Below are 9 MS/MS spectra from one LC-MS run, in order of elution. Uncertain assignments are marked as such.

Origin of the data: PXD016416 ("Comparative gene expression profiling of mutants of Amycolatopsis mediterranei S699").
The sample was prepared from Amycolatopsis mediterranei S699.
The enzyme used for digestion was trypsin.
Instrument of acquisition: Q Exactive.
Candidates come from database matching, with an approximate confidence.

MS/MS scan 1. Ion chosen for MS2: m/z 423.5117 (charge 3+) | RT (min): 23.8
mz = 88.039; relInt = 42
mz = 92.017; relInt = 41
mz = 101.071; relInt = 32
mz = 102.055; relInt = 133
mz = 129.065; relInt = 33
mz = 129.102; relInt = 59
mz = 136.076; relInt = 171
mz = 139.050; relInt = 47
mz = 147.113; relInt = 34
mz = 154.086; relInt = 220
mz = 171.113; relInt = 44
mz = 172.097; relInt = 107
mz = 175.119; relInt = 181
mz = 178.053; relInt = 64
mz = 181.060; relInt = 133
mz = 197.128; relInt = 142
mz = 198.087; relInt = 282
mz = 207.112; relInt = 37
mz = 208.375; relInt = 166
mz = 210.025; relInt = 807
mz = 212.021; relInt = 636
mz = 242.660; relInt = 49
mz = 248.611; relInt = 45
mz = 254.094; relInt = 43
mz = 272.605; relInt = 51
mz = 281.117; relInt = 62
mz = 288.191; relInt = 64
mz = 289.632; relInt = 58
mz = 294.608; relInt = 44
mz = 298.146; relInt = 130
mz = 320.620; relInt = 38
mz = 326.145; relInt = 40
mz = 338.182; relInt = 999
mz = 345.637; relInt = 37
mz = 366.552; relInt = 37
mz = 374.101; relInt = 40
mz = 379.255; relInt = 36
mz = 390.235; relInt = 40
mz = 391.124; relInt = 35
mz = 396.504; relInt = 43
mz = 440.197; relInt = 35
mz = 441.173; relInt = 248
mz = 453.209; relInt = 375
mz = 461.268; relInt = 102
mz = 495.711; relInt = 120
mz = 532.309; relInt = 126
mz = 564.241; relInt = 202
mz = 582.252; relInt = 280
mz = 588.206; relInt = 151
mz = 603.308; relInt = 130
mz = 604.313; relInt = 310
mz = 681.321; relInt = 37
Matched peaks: no assignments
First choice: none found

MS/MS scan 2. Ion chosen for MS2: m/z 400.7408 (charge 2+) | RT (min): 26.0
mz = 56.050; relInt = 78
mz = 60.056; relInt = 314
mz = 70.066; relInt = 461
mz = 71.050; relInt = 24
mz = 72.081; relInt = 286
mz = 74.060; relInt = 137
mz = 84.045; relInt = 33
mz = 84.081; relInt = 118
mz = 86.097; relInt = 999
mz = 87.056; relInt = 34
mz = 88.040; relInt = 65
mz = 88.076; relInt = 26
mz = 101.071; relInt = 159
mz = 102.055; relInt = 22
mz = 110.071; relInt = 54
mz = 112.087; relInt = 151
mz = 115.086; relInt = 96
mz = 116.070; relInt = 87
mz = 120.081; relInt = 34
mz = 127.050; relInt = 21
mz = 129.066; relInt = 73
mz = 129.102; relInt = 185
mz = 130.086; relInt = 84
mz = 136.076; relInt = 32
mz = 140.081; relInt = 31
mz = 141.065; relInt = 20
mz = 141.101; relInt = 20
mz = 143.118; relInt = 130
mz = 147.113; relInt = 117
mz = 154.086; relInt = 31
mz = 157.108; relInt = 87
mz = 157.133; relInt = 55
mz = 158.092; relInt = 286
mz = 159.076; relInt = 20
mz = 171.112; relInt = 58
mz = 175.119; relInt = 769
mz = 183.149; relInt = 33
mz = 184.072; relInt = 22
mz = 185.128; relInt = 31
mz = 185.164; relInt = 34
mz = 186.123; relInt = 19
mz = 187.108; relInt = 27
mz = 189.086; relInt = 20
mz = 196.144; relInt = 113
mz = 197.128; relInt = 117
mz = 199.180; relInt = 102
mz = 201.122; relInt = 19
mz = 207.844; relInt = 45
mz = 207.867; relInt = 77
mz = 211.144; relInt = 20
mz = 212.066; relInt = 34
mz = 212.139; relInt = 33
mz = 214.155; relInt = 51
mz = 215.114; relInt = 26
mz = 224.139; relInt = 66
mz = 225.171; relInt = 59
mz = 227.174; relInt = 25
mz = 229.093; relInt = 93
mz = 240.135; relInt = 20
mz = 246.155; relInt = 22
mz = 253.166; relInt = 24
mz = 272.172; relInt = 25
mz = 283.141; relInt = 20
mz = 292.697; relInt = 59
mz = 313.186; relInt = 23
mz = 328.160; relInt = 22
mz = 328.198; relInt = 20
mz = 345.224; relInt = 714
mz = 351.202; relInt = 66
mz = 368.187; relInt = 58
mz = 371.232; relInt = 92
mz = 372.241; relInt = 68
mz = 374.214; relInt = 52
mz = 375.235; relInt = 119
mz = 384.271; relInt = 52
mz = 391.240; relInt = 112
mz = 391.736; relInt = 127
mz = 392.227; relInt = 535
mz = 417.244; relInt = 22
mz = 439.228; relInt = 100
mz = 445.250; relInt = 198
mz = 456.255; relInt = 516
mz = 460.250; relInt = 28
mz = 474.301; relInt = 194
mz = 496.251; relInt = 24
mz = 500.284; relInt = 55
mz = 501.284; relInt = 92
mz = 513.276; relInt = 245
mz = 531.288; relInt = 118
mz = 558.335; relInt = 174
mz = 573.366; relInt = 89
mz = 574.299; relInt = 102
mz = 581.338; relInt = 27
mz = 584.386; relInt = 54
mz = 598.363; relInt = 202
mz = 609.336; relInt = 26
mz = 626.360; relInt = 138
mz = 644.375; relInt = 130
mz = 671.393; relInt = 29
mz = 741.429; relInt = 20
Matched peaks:
- Imm-L/I, 86.097
- Imm-D, 88.040
- Imm-R-NH3, 112.087
- internal GL-CO, 143.118
- y1-H2O, 157.108
- internal LA-CO, 157.133
- y1-NH3, 158.092
- internal GL, 171.112
- y1, 175.119
- internal LA, 185.128
- b2-NH3, 253.166
- y3-NH3, 328.198
- y3, 345.224
- precursor-H2O++, 391.736
- precursor-NH3++, 392.227
- b4-NH3, 439.228
- b4, 456.255
- y4, 460.250
- b5-NH3, 496.251
- b5, 513.276
- y5, 531.288
- a6, 598.363
- b6-NH3, 609.336
- b6, 626.360
- y6, 644.375
First choice: RLADGLR [fairly confident, 90%]
Formula: C33H61N13O10; Precursor mass error: +0.8 ppm; Bond coverage: 6 of 6
Looks chimeric with: NNVVLSR, charge 2, m/z 401.23; its peaks: b2 229.093, b3 328.160, y3 375.235, y4 474.301, y5 573.366

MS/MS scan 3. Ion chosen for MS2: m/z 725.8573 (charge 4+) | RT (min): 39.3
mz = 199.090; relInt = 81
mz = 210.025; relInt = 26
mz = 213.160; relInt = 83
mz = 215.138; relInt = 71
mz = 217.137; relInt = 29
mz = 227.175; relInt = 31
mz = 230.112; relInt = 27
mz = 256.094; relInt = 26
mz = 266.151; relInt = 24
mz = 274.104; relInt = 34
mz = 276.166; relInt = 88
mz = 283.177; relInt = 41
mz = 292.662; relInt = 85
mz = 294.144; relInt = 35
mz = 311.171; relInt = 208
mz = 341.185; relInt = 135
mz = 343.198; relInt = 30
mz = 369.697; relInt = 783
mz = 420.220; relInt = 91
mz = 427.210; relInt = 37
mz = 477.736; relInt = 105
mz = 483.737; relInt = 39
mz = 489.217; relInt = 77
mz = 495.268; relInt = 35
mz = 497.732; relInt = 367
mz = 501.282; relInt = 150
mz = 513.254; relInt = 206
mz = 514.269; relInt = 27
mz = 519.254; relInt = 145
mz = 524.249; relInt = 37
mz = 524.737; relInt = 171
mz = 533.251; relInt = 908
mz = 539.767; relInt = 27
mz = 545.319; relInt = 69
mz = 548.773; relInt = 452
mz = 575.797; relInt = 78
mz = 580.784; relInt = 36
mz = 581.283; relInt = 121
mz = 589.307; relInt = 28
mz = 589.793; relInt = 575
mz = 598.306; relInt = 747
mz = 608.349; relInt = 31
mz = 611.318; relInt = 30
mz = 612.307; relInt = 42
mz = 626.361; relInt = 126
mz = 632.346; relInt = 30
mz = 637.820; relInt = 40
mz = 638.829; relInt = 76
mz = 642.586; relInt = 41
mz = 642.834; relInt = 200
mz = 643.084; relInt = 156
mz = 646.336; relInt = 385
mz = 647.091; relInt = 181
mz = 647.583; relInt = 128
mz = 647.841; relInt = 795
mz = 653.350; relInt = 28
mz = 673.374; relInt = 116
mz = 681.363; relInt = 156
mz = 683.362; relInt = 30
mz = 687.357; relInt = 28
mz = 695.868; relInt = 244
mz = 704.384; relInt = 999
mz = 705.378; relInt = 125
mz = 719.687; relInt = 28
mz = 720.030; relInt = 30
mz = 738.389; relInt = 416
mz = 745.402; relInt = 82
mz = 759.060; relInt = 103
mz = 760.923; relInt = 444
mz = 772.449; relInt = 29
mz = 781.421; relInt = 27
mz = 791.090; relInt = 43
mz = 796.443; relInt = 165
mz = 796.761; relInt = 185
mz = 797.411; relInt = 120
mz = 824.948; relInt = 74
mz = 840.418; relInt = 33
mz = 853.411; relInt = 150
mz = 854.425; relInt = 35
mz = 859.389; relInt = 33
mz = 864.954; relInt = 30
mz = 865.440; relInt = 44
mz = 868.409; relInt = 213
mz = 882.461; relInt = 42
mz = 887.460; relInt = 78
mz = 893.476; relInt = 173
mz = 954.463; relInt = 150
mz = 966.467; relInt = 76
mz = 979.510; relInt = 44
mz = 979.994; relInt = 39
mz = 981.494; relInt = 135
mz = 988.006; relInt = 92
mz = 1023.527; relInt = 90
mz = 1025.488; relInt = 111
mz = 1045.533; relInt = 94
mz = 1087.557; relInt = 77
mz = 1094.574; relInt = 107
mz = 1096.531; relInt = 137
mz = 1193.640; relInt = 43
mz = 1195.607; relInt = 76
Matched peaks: no assignments
First choice: no reliable match

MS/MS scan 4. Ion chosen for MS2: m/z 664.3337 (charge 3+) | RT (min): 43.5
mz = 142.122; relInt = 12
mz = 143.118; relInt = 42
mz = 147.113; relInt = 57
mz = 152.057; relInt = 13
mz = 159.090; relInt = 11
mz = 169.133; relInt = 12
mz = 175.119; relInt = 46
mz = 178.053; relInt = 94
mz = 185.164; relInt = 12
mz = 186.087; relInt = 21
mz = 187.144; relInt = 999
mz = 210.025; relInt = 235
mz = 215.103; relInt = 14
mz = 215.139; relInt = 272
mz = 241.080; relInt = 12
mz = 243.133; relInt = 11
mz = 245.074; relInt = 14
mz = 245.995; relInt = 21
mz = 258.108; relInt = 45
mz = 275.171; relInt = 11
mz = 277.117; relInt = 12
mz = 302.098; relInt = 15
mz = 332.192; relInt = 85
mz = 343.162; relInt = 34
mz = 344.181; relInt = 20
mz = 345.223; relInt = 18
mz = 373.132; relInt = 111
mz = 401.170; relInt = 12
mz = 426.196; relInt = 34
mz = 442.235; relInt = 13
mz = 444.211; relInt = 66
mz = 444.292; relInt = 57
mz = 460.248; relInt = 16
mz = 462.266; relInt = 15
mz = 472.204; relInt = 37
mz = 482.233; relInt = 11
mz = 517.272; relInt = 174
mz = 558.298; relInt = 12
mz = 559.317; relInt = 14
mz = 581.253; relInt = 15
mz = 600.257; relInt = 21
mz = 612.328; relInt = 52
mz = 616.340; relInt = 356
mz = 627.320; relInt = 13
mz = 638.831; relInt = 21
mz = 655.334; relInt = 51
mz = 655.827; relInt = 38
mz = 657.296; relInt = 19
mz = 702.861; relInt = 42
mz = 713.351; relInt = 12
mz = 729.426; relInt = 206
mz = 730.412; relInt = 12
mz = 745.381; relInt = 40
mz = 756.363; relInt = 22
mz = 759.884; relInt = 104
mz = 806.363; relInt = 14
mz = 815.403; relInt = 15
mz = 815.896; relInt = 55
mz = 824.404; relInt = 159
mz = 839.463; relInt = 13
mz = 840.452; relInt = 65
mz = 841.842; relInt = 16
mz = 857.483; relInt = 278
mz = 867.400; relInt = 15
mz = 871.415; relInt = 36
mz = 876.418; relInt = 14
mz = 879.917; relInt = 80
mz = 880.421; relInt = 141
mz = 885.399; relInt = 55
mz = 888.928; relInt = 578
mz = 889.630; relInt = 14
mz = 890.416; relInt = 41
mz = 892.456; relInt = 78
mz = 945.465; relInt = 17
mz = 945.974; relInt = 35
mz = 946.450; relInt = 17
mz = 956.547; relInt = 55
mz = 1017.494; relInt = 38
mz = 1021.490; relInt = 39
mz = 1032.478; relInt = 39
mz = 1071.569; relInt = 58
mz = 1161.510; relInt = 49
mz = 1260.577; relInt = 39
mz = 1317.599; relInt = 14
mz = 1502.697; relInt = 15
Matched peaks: no assignments
First choice: no peptide assigned

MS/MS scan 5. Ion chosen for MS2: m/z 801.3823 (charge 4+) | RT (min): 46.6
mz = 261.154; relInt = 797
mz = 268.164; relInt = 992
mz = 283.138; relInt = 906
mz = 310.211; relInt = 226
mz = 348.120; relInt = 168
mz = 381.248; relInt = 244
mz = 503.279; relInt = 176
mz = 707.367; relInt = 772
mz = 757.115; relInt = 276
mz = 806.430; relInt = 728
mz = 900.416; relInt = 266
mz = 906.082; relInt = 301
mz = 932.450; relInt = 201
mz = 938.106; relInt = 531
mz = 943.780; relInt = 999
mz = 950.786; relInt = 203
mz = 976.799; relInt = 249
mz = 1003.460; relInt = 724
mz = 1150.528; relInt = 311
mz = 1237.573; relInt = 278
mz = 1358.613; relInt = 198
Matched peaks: no assignments
First choice: unknown

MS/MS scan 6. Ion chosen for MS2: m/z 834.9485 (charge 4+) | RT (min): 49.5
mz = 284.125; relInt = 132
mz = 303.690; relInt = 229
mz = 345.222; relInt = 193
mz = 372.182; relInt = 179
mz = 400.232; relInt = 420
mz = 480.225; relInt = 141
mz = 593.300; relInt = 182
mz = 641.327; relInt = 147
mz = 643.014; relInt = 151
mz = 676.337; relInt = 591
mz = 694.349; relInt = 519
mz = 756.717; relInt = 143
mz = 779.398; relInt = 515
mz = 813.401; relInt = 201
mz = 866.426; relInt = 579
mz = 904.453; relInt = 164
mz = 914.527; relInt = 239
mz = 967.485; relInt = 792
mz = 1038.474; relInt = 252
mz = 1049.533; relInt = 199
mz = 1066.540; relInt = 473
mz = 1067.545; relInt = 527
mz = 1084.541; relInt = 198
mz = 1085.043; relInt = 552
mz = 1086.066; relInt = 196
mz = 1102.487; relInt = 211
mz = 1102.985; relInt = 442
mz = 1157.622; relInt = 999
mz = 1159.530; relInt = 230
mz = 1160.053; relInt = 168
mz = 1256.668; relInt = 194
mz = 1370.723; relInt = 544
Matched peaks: no assignments
First choice: unassigned

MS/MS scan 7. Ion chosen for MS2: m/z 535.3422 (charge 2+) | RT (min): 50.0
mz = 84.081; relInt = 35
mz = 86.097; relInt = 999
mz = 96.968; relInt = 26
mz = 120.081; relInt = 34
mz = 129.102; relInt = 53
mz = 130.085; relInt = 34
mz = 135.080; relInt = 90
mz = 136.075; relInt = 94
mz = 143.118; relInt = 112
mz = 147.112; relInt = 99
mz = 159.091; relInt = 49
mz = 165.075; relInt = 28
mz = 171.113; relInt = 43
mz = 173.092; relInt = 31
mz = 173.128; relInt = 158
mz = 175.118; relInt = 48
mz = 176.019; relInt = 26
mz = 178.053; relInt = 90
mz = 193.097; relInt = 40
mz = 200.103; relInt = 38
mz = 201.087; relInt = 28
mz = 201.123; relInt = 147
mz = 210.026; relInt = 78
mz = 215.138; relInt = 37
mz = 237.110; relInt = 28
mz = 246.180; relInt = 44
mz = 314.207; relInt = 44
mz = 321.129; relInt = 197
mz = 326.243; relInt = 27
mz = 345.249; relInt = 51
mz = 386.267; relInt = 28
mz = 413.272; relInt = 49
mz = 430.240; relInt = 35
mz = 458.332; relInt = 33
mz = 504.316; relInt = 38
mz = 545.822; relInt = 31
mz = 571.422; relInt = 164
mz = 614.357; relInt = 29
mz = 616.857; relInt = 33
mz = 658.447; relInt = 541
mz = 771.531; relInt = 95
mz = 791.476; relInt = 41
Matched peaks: no assignments
First choice: unassigned

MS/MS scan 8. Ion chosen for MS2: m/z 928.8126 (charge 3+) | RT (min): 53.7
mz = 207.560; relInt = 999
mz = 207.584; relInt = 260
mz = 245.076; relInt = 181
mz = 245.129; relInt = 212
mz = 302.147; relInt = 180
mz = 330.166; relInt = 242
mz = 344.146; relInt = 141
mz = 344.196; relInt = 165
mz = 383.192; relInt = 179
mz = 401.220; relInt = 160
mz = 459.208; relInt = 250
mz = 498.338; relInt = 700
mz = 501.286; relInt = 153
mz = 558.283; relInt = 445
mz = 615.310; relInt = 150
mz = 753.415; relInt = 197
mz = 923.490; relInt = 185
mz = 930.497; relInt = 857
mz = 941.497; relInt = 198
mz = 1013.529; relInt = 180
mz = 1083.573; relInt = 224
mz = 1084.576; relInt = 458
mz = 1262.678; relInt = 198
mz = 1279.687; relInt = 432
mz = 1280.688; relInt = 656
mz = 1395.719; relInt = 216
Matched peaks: no assignments
First choice: unknown

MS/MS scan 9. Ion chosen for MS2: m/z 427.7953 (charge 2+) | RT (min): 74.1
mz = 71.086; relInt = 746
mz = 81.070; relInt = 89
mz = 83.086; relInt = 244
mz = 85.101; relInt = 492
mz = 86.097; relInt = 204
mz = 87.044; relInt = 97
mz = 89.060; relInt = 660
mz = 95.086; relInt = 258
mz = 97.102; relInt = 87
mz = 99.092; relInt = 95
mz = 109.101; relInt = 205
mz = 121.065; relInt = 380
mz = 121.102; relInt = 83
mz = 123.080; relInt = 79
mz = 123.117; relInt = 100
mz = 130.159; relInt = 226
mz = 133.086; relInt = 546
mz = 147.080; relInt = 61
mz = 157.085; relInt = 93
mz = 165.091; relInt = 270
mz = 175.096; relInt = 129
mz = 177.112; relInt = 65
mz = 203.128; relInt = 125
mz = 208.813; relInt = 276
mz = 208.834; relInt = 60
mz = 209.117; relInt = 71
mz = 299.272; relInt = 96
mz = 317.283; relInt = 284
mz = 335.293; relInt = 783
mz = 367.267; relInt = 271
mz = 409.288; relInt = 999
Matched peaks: no assignments
First choice: none found